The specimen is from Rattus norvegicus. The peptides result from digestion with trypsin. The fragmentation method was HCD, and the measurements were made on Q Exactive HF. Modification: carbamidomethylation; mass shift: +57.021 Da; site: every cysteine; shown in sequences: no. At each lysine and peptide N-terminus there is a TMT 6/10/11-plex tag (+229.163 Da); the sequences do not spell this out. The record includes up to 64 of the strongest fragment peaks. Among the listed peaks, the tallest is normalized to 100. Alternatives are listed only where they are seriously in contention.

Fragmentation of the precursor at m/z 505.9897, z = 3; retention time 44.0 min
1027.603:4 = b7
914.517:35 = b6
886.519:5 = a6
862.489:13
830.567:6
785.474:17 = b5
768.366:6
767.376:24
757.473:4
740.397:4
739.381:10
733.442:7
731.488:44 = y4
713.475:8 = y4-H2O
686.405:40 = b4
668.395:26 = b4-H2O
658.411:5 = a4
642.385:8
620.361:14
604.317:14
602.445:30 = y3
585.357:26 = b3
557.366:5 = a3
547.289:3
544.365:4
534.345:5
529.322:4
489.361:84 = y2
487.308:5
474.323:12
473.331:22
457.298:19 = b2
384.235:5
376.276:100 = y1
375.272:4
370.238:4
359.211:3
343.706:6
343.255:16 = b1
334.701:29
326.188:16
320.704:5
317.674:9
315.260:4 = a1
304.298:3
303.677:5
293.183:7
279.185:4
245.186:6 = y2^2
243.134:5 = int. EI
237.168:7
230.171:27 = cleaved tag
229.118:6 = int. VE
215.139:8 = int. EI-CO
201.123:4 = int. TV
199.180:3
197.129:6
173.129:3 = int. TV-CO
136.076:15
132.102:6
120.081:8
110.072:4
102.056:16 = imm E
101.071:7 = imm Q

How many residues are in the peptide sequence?
Peptide length = 9 residues.

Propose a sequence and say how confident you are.
INQTVEILK
How sure: confident
Other candidates: -

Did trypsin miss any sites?
No missed sites.

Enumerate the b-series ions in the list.
b1, b2, b3, b4, b5, b6 and b7.

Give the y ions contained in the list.
y1, y2, y3 and y4.

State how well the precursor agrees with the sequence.
The calculated m/z comes out at 505.9885, for an error of +2.3 ppm.